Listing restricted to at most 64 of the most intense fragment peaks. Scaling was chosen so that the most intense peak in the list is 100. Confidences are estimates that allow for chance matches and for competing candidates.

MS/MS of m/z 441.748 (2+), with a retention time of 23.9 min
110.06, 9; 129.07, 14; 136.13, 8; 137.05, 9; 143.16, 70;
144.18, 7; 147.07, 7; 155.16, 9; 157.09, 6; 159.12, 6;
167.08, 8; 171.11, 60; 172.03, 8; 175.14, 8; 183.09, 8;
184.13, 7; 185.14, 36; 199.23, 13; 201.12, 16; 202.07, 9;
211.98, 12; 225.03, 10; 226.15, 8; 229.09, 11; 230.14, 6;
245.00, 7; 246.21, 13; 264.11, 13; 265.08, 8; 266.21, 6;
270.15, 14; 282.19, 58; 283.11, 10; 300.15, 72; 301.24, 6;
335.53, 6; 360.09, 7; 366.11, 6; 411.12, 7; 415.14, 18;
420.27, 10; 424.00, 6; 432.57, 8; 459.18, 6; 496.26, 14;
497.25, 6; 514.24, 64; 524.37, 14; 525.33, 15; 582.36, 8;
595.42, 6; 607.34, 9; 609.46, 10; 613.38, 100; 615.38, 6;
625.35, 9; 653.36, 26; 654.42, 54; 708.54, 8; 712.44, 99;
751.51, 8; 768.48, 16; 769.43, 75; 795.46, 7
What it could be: {"AVVVVDDR[Label:13C(6)15N(4)]": "secure, 99%"}
PTMs: a heavy SILAC label on R8
Chemical formula: C31[13C]6H65N7[15N]4O13
Explained intensity: 46%
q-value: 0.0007
Protein match: Paraspeckle component 1 (PSPC1, Q8WXF1)
Position in protein: 185-192
Taxon: Homo sapiens
Measured neutral mass: 881.481 Da
Residues the ladder does not order: A1-V2
Annotation: 185.14 is y1, 300.15 is y2, 415.14 is y3, 514.24 is y4, 613.38 is y5, 712.44 is y6, 171.11 is b2, 270.15 is b3, 167.08 is y1-H2O, 496.26 is y4-H2O, 143.16 is a2

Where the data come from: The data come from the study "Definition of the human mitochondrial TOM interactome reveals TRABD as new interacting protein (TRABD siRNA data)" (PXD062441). The sample derives from Homo sapiens. Protease used: trypsin. Spectra were acquired by HCD fragmentation; the instrument was Orbitrap Ascend. Fragment masses are of low resolution, good to about 0.5 m/z.